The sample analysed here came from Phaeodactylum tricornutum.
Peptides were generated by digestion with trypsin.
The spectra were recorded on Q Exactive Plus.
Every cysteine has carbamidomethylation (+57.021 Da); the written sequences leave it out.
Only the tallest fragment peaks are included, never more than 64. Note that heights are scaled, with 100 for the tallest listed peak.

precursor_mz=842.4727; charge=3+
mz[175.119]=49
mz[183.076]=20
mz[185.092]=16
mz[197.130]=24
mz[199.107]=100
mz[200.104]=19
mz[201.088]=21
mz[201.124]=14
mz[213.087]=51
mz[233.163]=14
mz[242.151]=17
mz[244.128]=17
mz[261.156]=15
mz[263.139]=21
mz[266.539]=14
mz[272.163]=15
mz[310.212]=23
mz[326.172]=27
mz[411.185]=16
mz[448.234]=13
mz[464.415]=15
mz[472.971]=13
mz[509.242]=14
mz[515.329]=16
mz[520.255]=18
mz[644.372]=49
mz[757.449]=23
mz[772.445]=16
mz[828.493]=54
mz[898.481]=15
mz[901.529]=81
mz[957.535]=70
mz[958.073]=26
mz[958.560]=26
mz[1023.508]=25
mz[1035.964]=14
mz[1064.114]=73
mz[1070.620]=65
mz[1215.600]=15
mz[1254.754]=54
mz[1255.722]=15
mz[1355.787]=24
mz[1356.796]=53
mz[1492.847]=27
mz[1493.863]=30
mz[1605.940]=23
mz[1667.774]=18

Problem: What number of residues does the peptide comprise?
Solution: Its length is 23 residues.

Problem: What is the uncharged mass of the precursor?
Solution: 2524.396 Da, calculated as (m/z − 1.00728) × 3.

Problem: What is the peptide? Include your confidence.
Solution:
  EAPTPDLPVLHTALLEAIEQVLR (confident, 99%)

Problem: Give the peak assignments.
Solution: y1 at 175.119 | y4 at 515.329 | y5 at 644.372 | y6 at 757.449 | y7 at 828.493 | y8 at 957.535 | y9 at 1070.620 | y12 at 1355.787 | y13 at 1492.847 | y14 at 1605.940 | y16++ at 901.529 | y17++ at 958.073 | y19++ at 1064.114 | b2 at 201.088 | b2-H2O at 183.076 | internal PD-CO at 185.092 | internal PV at 197.130 | internal PT at 199.107 | internal PD at 213.087 | internal LPV at 310.212 | internal PDL at 326.172 | internal PTPD at 411.185 | y13 isotope at 1493.863